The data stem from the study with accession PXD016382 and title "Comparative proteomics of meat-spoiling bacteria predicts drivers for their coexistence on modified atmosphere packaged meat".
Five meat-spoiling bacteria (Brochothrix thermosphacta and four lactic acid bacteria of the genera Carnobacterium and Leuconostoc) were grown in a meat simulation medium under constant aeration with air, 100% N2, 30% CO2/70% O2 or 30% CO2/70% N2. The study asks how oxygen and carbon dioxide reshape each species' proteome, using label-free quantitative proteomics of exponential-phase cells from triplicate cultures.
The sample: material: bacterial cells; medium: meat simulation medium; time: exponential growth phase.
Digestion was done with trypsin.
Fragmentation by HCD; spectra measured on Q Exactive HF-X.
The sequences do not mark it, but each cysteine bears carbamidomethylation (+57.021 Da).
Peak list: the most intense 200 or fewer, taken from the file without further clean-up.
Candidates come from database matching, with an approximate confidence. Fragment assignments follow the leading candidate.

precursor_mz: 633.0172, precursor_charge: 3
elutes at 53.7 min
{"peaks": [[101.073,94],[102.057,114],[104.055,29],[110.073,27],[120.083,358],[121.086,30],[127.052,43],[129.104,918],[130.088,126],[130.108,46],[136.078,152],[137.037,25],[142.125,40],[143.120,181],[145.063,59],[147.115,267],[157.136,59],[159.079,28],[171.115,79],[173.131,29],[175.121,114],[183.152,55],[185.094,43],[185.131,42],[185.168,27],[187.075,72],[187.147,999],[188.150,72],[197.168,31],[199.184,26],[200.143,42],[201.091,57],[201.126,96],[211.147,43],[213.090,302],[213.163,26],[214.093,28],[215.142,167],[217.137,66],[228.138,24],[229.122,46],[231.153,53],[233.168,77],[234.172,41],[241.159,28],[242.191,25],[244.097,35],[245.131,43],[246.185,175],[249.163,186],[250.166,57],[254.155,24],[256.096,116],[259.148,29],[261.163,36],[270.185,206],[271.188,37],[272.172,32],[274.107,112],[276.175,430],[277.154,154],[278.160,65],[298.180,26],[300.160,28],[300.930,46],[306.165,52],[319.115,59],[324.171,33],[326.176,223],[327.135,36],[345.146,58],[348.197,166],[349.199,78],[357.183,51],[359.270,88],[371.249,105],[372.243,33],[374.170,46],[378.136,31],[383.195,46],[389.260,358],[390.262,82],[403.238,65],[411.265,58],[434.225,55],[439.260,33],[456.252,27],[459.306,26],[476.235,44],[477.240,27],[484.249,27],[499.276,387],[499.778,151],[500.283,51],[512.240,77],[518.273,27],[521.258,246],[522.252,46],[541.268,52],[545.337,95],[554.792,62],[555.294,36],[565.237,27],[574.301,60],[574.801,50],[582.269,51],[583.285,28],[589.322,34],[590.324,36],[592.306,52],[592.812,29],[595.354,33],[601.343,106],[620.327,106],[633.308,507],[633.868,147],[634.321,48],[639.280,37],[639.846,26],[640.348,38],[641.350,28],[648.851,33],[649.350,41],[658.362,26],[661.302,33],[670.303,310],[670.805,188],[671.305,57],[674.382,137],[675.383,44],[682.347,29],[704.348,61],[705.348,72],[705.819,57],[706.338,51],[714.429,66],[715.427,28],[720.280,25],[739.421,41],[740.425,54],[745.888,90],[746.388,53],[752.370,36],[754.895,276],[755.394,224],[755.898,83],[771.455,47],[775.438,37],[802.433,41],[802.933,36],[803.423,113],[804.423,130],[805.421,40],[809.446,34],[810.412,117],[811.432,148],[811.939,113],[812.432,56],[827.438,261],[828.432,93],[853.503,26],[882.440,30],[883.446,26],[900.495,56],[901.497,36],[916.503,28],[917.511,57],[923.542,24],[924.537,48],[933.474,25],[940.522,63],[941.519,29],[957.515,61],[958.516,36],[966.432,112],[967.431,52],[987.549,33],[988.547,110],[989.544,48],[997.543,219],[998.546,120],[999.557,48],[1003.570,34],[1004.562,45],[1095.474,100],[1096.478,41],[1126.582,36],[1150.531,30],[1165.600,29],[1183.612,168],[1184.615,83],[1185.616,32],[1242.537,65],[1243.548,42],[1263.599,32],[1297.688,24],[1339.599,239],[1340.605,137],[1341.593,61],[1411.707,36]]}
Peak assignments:
102.057 → imm. E
110.073 → imm. H
120.083 → imm. F
121.086 → imm. F 13C
129.104 → y1-H2O
130.088 → y1-NH3
130.108 → y1-H2O 13C
147.115 → y1
244.097 → internal GEG
246.185 → y2
259.148 → b2-NH3
276.175 → b2
300.160 → internal IGE
324.171 → internal GIH[Oxidation]
326.176 → internal LPD
357.183 → internal IGEG
359.270 → y3
371.249 → b3-H2O
383.195 → internal PDIG
389.260 → b3
390.262 → b3 13C
439.260 → internal LPDI
499.276 → y9++
499.778 → y9++ 13C
500.283 → y9++ 13C2
512.240 → internal PDIGE
545.337 → y5
554.792 → y10-H2O++
555.294 → y10-H2O++ 13C
592.306 → y11++
592.812 → y11++ 13C
601.343 → b5
639.846 → y12-H2O++
640.348 → y12-H2O++ 13C
648.851 → y12++
649.350 → y12++ 13C
674.382 → y6
675.383 → y6 13C
714.429 → b6
715.427 → b6 13C
745.888 → y14-H2O++
746.388 → y14-H2O++ 13C
754.895 → y14++
755.394 → y14++ 13C
755.898 → y14++ 13C2
771.455 → b7
802.433 → y15-H2O++
802.933 → y15-H2O++ 13C
810.412 → y7-NH3
811.432 → y15++
811.939 → y15++ 13C
827.438 → y7
900.495 → b8
901.497 → b8 13C
940.522 → y8
941.519 → y8 13C
957.515 → b9
958.516 → b9 13C
997.543 → y9
998.546 → y9 13C
999.557 → y9 13C2
1126.582 → y10
1165.600 → y11-H2O
1183.612 → y11
1184.615 → y11 13C
1185.616 → y11 13C2
Call: FKLPDIGEGIH[Oxidation]EGEIVK
Reliability: fairly high, 90%
Modifications: oxidation on H11
Elemental formula: C86H137N21O27
Calculated monoisotopic mass: 1895.9993 Da
Error: +16.1 ppm
Explained intensity: 43%
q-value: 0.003
Order not fixed by the main ion series: F1-K2, P4-D5, G13-E14